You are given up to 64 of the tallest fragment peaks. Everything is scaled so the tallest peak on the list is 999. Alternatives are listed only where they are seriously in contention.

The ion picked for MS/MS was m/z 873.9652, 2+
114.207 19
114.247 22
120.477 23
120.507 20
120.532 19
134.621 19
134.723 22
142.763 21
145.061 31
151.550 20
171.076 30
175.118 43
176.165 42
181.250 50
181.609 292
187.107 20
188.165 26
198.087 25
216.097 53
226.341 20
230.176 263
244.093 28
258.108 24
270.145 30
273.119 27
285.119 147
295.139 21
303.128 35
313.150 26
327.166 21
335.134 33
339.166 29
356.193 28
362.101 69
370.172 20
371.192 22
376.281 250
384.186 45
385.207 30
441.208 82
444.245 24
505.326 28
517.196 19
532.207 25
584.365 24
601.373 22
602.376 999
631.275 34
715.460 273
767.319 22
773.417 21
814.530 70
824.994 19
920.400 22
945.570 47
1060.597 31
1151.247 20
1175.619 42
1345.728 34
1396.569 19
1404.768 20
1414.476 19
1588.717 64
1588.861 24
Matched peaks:
ion	m/z
y1 +K[TMT6plex]	376.281
y2 +E	505.326
y3 +P	602.376
y4 +I	715.460
y5 +V	814.530
y6 +M	945.570
y7 +D	1060.597
y8 +D	1175.619
y10 +GI	1345.728
b2 +SG	145.061
b3 +A	216.097
b4 +S	303.128
y3-H2O	584.365
b3-H2O	198.087
b4-H2O	285.119
b5-H2O	384.186
b6-H2O	441.208
internal SV	187.107
internal DDM	362.101
Leading candidate: SGASVGIDDMVIPEK[TMT6plex] (confident, 99%)
Mods: a TMT 6/10/11-plex tag on K15 | Monoisotopic mass: 1745.9072 Da | Precursor error: +4.9 ppm | Intensity explained: 58% | Cleavages seen: 12 of 14 | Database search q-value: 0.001 | Source protein: DNA-directed RNA polymerase subunit beta' (rpoC, P0A8T8) | Location: 635-649

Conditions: Source species: Escherichia coli. Recorded for this sample: strain: DH5-alpha; material: cell lysate digest; medium: LB broth. Proteolytic enzyme: trypsin. Fragmentation by HCD; spectra measured on Orbitrap Fusion.